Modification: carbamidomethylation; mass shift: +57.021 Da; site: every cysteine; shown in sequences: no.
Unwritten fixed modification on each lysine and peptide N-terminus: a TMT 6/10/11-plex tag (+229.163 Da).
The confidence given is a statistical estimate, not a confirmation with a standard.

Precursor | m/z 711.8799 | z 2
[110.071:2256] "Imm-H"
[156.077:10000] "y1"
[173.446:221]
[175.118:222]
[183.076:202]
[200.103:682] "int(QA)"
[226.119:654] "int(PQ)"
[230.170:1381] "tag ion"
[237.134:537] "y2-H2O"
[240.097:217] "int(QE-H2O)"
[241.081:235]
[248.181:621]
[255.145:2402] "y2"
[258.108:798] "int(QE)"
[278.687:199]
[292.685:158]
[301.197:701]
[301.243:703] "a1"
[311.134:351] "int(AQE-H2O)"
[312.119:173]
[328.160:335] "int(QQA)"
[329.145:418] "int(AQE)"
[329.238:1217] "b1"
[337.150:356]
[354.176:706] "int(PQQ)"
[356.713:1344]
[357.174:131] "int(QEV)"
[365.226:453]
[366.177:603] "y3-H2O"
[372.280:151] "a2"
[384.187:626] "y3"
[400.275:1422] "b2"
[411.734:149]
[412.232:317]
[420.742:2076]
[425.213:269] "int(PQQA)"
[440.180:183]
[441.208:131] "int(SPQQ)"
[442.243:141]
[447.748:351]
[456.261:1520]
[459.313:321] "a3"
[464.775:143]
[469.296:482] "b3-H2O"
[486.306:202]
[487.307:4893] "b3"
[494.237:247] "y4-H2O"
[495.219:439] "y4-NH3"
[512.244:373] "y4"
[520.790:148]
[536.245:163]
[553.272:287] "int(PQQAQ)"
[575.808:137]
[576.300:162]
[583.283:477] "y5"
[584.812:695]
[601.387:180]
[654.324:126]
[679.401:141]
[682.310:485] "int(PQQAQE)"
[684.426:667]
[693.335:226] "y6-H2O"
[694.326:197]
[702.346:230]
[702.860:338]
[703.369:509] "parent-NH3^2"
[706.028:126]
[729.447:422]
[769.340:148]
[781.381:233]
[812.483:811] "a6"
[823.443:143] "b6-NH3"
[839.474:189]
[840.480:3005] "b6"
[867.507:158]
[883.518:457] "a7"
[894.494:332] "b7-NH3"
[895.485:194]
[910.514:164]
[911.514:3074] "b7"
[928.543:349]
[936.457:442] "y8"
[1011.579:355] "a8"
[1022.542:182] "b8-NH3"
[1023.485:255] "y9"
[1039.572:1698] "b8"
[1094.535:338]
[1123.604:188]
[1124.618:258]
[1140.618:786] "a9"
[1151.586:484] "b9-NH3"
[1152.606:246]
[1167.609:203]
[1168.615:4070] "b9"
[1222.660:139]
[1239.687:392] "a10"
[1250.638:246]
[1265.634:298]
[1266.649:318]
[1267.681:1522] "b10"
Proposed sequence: VASPQQAQEVH
Confidence in the match: 99%
Modified residues: only the fixed ones
Chemical formula: C58[13C]4H100N17[15N]O20
Error: -0.9 ppm
Intensity explained: 75%
Bond coverage: 8 of 10
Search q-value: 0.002
Neutral mass: 1421.745 Da
Stretches of unproven order: P4-Q6

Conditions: The material is from Arabidopsis thaliana. Cleavage enzyme: trypsin. MS/MS on Q Exactive, fragmentation by HCD.